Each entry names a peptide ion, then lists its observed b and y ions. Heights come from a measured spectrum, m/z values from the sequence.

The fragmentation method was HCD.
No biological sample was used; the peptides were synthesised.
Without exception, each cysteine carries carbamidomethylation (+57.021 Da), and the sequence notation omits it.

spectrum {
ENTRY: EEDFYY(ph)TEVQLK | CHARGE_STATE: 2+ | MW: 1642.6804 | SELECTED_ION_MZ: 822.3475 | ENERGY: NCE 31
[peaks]
147.11  0.130 [y1]
259.09  0.120 [b2]
260.20  0.150 [y2]
374.12  0.170 [b3]
388.26  0.280 [y3]
487.32  0.200 [y4]
562.26  0.300 [y8²⁺]
616.37  0.120 [y5]
635.79  0.160 [y9²⁺]
717.41  0.370 [y6]
960.44  1.000 [y7]
1123.51  0.860 [y8]
1270.58  0.180 [y9]
1385.60  0.200 [y10]
}

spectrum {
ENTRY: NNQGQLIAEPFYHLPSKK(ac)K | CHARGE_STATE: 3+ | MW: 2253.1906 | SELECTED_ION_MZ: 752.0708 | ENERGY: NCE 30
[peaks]
147.11  0.140 [y1]
229.09  0.390 [b2]
357.15  0.260 [b3]
414.17  0.160 [b4]
521.81  0.090 [y8²⁺]
532.35  0.040 [y4]
542.23  0.040 [b5]
595.34  0.040 [y9²⁺]
629.40  0.760 [y5]
643.87  1.000 [y10²⁺]
655.32  0.050 [b6]
708.39  0.210 [y11²⁺]
742.48  0.210 [y6]
743.91  0.900 [y12²⁺]
800.45  0.780 [y13²⁺]
856.99  0.710 [y14²⁺]
879.54  0.190 [y7]
921.02  0.120 [y15²⁺]
949.53  0.770 [y16²⁺]
1013.56  0.120 [y17²⁺]
1042.60  0.140 [y8]
1286.73  0.380 [y10]
1415.77  0.110 [y11]
1486.81  0.090 [y12]
}

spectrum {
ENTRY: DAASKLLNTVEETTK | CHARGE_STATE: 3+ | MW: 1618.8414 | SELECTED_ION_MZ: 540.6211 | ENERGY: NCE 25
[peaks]
147.11  0.020 [y1]
187.07  0.360 [b2]
248.16  0.010 [y2]
258.11  0.080 [b3]
345.14  0.020 [b4]
349.21  0.020 [y3]
350.21  0.010 [b7²⁺]
353.68  0.040 [y6²⁺]
404.21  0.030 [y7²⁺]
407.23  0.010 [b8²⁺]
457.75  0.070 [b9²⁺]
461.23  0.020 [y8²⁺]
478.25  0.040 [y4]
586.32  0.030 [b6]
607.29  0.400 [y5]
638.36  0.050 [y11²⁺]
681.88  0.350 [y12²⁺]
699.40  0.070 [b7]
706.36  0.130 [y6]
717.40  1.000 [y13²⁺]
752.91  0.020 [y14²⁺]
807.41  0.090 [y7]
813.45  0.040 [b8]
914.49  0.060 [b9]
921.45  0.050 [y8]
1034.54  0.020 [y9]
1147.62  0.010 [y10]
}

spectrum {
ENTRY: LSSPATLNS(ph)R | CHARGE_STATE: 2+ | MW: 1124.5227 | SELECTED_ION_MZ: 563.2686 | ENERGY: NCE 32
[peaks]
175.12  1.000 [y1]
201.12  0.740 [b2]
288.16  0.050 [b3]
419.69  0.930 [y7²⁺]
456.16  0.130 [y3]
463.21  0.190 [y8²⁺]
569.24  0.330 [y4]
670.29  0.620 [y5]
741.33  0.280 [y6]
838.38  0.880 [y7]
925.41  0.270 [y8]
}